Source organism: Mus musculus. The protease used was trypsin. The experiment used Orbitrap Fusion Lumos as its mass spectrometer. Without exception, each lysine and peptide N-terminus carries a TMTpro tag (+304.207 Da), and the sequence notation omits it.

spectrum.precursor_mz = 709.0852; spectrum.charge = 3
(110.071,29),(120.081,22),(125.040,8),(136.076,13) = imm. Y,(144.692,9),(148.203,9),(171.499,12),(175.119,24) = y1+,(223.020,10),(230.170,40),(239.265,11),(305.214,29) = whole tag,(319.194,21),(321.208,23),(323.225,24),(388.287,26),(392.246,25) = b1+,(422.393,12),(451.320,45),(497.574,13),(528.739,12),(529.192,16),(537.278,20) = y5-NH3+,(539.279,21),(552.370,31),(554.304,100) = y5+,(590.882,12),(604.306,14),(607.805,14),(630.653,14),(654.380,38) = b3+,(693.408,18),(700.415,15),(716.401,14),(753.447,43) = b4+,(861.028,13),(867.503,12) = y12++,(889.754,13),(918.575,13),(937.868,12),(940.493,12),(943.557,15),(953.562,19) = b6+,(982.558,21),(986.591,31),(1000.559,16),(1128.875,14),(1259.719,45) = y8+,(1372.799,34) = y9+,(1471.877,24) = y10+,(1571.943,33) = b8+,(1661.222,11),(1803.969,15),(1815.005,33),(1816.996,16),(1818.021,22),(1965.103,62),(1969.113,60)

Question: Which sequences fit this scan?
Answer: SYVVLSWKPPGQR
Est. probability: 0.99

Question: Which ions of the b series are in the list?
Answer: b1, b3, b4, b6 and b8.

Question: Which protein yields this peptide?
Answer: Myomesin-1 (Myom1, Q62234), residues 632 to 644.

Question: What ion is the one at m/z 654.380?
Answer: It is b3+ at m/z 654.380: the first 3 residues (SYV), charge 1+.